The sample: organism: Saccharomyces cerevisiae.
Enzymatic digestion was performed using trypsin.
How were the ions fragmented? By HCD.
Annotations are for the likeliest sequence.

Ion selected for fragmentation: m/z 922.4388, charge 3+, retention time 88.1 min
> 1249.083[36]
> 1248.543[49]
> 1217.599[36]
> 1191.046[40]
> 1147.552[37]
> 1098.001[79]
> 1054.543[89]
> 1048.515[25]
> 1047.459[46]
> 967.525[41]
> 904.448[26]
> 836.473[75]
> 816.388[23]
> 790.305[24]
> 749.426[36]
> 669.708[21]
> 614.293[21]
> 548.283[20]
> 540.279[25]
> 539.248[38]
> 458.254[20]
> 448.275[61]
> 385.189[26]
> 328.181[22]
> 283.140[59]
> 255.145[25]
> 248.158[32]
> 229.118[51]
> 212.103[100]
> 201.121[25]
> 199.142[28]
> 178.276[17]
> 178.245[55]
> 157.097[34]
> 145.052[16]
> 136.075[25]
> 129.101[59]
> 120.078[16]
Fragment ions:
| m/z | ion |
|---|---|
| 248.158 | y2 |
| 448.275 | y4 |
| 749.426 | y7 |
| 836.473 | y8 |
| 967.525 | y9 |
| 1054.543 | y10 |
| 1217.599 | y11 |
| 1098.001 | y20²⁺ |
| 1147.552 | y21²⁺ |
| 1191.046 | y22²⁺ |
| 157.097 | b2 |
| 816.388 | y15-NH3²⁺ |
| 614.293 | b12-H2O²⁺ |
| 129.101 | a2 |
| 201.121 | VT internal |
| 229.118 | LD internal |
| 136.075 | imm Y |
Peptide matches:
* GVLDSVTDQDSKDSTYSMSSTLSLTK	strong
Modifications: none
Theoretical neutral mass: 2764.2960 Da
Mass error: -0.5 ppm
Intensity explained: 52%
Bond coverage: 11 of 25
Observed mass: 2764.295 Da
Peptide ends: one end was not made by the enzyme
Order taken from the database: G1-V2, L3-D4, T7-T15, S20-L22, S23-L24, T25-K26